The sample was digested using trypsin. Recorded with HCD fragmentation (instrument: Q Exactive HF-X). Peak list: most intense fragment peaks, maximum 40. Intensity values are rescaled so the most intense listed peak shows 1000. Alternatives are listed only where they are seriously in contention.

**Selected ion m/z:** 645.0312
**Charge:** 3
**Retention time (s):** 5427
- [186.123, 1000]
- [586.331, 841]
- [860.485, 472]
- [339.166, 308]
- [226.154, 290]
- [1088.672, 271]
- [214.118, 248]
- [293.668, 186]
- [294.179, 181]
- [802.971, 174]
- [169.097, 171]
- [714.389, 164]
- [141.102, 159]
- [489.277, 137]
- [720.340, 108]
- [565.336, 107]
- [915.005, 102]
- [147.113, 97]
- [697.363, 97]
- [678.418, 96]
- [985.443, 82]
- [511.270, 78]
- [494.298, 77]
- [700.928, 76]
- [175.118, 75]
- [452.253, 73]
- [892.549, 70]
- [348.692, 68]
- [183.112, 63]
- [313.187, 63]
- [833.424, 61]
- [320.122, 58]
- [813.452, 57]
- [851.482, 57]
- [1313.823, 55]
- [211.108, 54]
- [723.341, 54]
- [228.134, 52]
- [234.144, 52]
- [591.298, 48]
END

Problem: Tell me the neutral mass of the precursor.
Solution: Computed: 1932.072 Da. Method: (m/z − 1.00728) × 3.

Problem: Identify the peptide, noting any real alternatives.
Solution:
1) NVDGFSPKPVTLLASLFK	99%

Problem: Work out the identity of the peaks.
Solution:
- 147.113: y1
- 186.123: a2
- 214.118: b2
- 226.154: PK internal
- 294.179: y2
- 313.187: SPK internal
- 320.122: DGF internal
- 494.298: y4
- 565.336: y5
- 678.418: y6
- 700.928: y13²⁺
- 802.971: y15²⁺
- 851.482: y16-H2O²⁺
- 860.485: y16²⁺
- 892.549: y8
- 1088.672: y10
- 1313.823: y12

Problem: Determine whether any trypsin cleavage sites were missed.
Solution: None were missed.